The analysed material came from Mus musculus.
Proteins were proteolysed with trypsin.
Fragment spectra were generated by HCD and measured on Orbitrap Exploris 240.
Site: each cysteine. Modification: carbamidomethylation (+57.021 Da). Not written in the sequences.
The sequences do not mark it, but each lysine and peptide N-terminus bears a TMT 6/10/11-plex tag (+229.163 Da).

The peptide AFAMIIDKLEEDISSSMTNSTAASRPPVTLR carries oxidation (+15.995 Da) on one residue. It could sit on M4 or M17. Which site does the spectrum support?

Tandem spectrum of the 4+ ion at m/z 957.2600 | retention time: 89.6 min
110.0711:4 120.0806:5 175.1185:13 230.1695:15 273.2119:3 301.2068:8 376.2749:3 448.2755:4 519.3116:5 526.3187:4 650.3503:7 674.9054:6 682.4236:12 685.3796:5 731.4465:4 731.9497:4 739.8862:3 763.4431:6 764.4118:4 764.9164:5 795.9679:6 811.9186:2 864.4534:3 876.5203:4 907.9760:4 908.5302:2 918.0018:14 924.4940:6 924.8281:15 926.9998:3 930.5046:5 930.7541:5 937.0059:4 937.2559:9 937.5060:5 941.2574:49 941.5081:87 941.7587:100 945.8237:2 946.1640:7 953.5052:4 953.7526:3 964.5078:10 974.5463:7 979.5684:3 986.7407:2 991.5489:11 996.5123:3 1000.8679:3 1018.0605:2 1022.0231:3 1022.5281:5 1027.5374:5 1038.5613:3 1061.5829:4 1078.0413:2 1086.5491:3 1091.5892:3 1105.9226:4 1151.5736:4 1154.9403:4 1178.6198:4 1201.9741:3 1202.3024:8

Position of the modification: M17. Written out: AFAMIIDKLEEDISSSM[Oxidation]TNSTAASRPPVTLR. Take b4 at 650.3503, b12^2 at 918.0018 and b7 at 991.5489: this evidence fits M17 and not M4.

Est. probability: 99%
Matched peaks: 120.0806 immonium F; 175.1185 y1; 230.1695 cleaved tag; 273.2119 a1; 301.2068 b1; 448.2755 b2; 519.3116 b3; 650.3503 b4; 674.9054 b8^2; 682.4236 y6; 685.3796 y13^2; 731.4465 b9^2; 731.9497 b9^2 M+1; 763.4431 b5; 795.9679 b10^2; 876.5203 b6; 908.5302 y8-NH3; 918.0018 b12^2; 941.2574 precursor-CH4SO^4; 941.5081 precursor-CH4SO^4 M+1; 941.7587 precursor-CH4SO^4 M+2; 945.8237 y24^3; 946.1640 y24^3 M+1; 964.5078 y19-CH4SO^2; 974.5463 b13^2; 979.5684 y9-NH3; 991.5489 b7; 996.5123 y19^2; 1018.0605 b14^2; 1061.5829 b15^2; 1178.6198 b17^2